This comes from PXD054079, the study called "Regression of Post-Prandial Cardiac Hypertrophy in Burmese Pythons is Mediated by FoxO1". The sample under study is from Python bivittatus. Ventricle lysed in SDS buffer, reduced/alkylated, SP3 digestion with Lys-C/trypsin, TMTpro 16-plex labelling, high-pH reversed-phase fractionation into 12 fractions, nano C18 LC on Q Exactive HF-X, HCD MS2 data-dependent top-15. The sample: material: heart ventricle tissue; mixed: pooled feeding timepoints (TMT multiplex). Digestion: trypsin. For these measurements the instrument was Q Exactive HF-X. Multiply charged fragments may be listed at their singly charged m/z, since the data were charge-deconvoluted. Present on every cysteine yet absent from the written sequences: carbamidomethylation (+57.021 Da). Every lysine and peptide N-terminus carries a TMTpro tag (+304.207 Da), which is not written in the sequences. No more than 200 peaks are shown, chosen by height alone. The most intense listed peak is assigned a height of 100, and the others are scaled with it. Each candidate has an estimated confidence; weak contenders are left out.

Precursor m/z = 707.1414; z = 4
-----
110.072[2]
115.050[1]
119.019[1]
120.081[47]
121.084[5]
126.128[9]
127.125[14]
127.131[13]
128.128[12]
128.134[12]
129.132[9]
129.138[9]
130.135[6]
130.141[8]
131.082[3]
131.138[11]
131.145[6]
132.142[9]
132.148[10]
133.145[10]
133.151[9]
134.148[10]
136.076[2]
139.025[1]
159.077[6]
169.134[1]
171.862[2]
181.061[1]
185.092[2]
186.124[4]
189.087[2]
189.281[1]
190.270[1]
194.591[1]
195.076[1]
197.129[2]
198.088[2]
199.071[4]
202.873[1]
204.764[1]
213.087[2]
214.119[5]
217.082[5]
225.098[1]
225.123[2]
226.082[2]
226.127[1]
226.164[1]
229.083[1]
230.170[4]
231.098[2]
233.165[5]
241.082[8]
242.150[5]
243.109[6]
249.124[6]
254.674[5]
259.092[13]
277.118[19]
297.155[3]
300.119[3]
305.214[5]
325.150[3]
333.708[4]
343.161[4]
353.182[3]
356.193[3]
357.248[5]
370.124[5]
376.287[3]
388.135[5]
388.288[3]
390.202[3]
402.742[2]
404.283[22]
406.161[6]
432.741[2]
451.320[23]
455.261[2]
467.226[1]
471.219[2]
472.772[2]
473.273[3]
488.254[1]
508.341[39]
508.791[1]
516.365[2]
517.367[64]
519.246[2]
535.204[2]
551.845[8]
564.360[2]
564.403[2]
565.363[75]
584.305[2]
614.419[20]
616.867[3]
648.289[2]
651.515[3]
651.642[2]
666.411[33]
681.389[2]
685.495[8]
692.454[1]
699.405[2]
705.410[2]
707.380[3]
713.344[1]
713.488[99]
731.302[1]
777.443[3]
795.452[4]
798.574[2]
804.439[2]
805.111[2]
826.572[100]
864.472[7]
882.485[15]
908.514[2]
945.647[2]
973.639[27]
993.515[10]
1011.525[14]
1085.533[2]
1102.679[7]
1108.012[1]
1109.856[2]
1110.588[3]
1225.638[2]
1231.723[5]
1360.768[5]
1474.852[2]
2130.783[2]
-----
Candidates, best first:
#1 VLPVLFEEELQNVESETGGK - 0.99
Modified residues: only the fixed ones
Chemical formula: C114[13C]14H207N25[15N]4O41
Calculated mass: 2824.5355 Da
Error: +0.3 ppm
Bonds covered: 17 of 19
From protein: Obscurin-like (LOC103049927, A0A9F5IZZ2)
What each peak is: b5+ 826.572, b4+ 713.488, y3+ 565.363, b2+ 517.367, immonium F 120.081, y2+ 508.341, y4+ 666.411, b6+ 973.639, y1+ 451.320, b1+ 404.283, b3+ 614.419, internal FE 277.118, y6+ 882.485, y7+ 1011.525, reporter ion 127.125, reporter ion 127.131, internal EE 259.092, reporter ion 128.134, reporter ion 128.128, reporter ion 131.138, y7-H2O+ 993.515, reporter ion 134.148, reporter ion 133.145, reporter ion 132.148, reporter ion 132.142, reporter ion 126.128, reporter ion 129.138, reporter ion 129.132, reporter ion 133.151, reporter ion 130.141, internal EE-H2O 241.082, a4+ 685.495, y6-H2O+ 864.472, b7+ 1102.679, reporter ion 130.135, internal QN 243.109, internal FEE 406.161, internal FE-CO 249.124, reporter ion 131.145, internal TG 159.077, b9+ 1360.768, internal EEE-H2O 370.124, internal LQ 242.150, cleaved tag 305.214, internal ES 217.082, y2++ 254.674, internal NV 214.119, b8+ 1231.723, internal EEE 388.135, immonium F isotope 121.084, y5+ 795.452, internal NVE 343.161, internal ES-H2O 199.071, internal NV-CO 186.124, y4++ 333.708, y5-H2O+ 777.443, y8+ 1110.588, internal NVE-H2O 325.150, a1+ 376.287, internal LFE 390.202, internal TG-CO 131.082, internal LQN 356.193, internal ES-CO 189.087, internal PV 197.129, internal LQNV 455.261, internal FEEE 535.204, a5+ 798.574, internal ET 231.098, internal LFEE 519.246, internal ET-H2O 213.087, a6+ 945.647, internal QNVE 471.219, y6-H2O++ 432.741, y1++ 226.164, internal PV-CO 169.134, internal GG 115.050